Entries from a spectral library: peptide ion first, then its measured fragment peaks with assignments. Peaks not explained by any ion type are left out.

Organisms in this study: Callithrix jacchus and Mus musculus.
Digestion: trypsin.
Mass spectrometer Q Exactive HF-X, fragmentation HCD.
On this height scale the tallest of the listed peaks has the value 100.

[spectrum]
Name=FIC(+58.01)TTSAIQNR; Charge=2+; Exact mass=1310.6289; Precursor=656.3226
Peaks
101.0712 / 29 <immonium Q>
120.0808 / 80 <immonium F>
175.1189 / 58 <y1>
233.1648 / 100 <a2>
261.1598 / 32 <b2>
688.3751 / 31 <y6>
789.4232 / 27 <y7>
890.4604 / 29 <y8>
1051.4822 / 67 <y9>
Probability correct: 0.99

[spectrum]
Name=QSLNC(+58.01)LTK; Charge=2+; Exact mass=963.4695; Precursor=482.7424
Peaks
74.0604 / 8 <immonium T>
84.0446 / 19 <immonium Q-NH3>
84.0809 / 15 <immonium K-NH3>
86.0967 / 100 <immonium L/I>
101.0707 / 12 <a1>
129.1021 / 25 <y1-H2O>
130.0862 / 13 <y1-NH3>
147.1125 / 25 <y1>
198.0874 / 5 <b2-H2O>
230.1495 / 4 <y2-H2O>
248.1590 / 17 <y2>
473.7344 / 5 <precursor-H2O++>
522.2566 / 8 <y4>
587.2137 / 5 <b5-NH3>
636.3002 / 9 <y5>
Probability correct: 0.99

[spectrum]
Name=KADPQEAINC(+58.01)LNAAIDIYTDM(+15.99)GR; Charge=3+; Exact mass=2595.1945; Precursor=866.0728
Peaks
226.1184 / 15 <int. PQ>
228.1339 / 15 <int. IN>
315.1694 / 40 <b3>
355.1609 / 15 <int. PQE>
379.1745 / 25 <y3>
389.1455 / 16 <int. INC(+58.01)>
564.7509 / 17 <b10++>
595.2485 / 42 <y5>
669.3112 / 21 <b6>
694.3151 / 37 <y6-CH4SO>
713.8343 / 40 <b13++>
740.3580 / 26 <b7>
758.3133 / 85 <y6>
807.3972 / 32 <y7-CH4SO>
853.4408 / 43 <b8>
871.3976 / 38 <y7>
922.4254 / 67 <y8-CH4SO>
967.4849 / 24 <b9>
986.4233 / 100 <y8>
1035.5088 / 43 <y9-CH4SO>
1099.5068 / 57 <y9>
1106.5426 / 27 <y10-CH4SO>
1128.4971 / 31 <b10>
1170.5448 / 29 <y10>
1177.5894 / 18 <y11-CH4SO>
1241.5792 / 32 <b11>
1355.6277 / 17 <b12>
Probability correct: 0.99

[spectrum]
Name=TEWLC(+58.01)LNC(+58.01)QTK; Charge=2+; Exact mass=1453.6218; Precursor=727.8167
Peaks
101.0712 / 19 <immonium Q>
102.0551 / 21 <immonium E>
129.1021 / 40 <y1-H2O>
130.0862 / 11 <y1-NH3>
147.1125 / 20 <y1>
159.0913 / 100 <immonium W>
203.1023 / 39 <a2>
231.0974 / 35 <b2>
417.1757 / 21 <b3>
537.2311 / 11 <y4>
651.2760 / 16 <y5>
764.3600 / 16 <y6>
925.3732 / 49 <y7>
1038.4572 / 24 <y8>
1224.5376 / 11 <y9>
Probability correct: 0.99